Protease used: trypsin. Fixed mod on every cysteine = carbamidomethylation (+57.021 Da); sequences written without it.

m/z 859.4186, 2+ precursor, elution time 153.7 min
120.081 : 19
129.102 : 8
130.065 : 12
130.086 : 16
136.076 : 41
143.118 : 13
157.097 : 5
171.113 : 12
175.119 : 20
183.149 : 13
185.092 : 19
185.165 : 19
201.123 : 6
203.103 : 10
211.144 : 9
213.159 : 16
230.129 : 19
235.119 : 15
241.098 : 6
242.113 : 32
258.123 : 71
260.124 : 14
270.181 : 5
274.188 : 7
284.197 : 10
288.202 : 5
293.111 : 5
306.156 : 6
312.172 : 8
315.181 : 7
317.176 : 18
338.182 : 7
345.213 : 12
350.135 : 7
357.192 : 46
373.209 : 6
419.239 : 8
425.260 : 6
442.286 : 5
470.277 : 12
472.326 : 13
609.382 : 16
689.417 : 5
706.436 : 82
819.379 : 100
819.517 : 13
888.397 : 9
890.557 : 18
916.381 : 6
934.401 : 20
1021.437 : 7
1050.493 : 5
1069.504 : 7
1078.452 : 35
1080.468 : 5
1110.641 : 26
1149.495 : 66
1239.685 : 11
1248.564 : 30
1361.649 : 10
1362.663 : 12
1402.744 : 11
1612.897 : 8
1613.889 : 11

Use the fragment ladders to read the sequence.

The uncharged mass of the precursor at m/z 859.4186 (2+) is 1716.823 Da.

From a start of water plus a proton (19.018), the y ions read from the C-terminal end:
y1 175.119: +156.101 = R
y2 338.182: +163.063 = Y
y 819.379: +481.197 = an unassigned stretch
y 934.401: +115.022 = perhaps D
y 1021.437: +87.036 = S
y 1078.452: +57.015 = G
y 1149.495: +71.043 = A
y 1248.564: +99.069 = V
y 1361.649: +113.085 = L/I
Final y -> MH+: 356.18 = an unassigned stretch

In the b series, reading runs from the N-terminus and begins at a proton (1.007):
b2 258.123: +257.116 = a gap that could be A + W, or E + Q
b3 357.192: +99.069 = V
b4 470.277: +113.085 = L/I

Partial sequence: <gap 257.116>VLVAGS<gap 115.022><gap 481.197>YR. Leu and Ile weigh the same, so both are written L.

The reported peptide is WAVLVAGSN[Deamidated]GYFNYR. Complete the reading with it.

257.116 Da is WA, whose residues add up to 257.116.
115.022 Da is N[Deamidated], whose residues add up to 115.027.
481.197 Da is GYFN, whose residues add up to 481.196.
Calculated mass 1716.826 Da; observed 1716.823 Da.

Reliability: 99%
What each peak is: imm(F) 120.081; imm(Y) 136.076; internal AV-CO 143.118; internal AV 171.113; y1 175.119; internal VL-CO 185.165; internal VL 213.159; a2 230.129; b2 258.123; internal AVL 284.197; y2 338.182; b3 357.192; b4 470.277; y6 819.379; y7 934.401; y8 1021.437; y9 1078.452; y10 1149.495; y11 1248.564; y12 1361.649; y12 13C 1362.663